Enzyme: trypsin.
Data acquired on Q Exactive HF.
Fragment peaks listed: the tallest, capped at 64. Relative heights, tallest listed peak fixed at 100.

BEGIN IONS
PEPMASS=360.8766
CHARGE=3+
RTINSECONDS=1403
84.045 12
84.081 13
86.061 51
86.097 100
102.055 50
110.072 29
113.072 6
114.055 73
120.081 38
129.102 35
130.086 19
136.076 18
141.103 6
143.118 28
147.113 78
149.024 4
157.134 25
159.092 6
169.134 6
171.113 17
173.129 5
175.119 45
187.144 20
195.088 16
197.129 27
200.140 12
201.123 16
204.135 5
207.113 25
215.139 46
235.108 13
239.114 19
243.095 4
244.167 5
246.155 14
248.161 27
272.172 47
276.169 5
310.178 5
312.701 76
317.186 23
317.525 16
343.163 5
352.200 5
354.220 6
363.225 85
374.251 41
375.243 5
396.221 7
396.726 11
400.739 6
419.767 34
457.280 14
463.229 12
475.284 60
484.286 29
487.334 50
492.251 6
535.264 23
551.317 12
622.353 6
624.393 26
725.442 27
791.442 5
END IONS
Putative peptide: [+42.0106]-AEITHIKAR
Confidence in the match: 99%
PTMs: acetylation on the N-terminus; Molecular formula: C47H81N15O14; Calculated monoisotopic mass: 1079.6087 Da; Error: -0.7 ppm; Share of listed intensity explained: 62%; Bonds covered: 8 of 8; Stretches of unproven order: none
Explained peaks:
mz,ion
175.12,y1
246.16,y2
374.25,y3
487.33,y4
244.17,y4²⁺
624.39,y5
312.70,y5²⁺
725.44,y6
363.23,y6²⁺
419.77,y7²⁺
484.29,y8²⁺
114.06,b1
243.10,b2
354.22,y6-H2O²⁺
475.28,y8-H2O²⁺
86.06,a1
187.14,int. IT-CO
197.13,int. IT-H2O
200.14,int. KA
215.14,int. IT
239.11,int. TH
352.20,int. ITH
84.05,imm(E-H2O)
84.08,imm(K-NH3)
86.10,imm(L/I)
102.06,imm(E)
110.07,imm(H)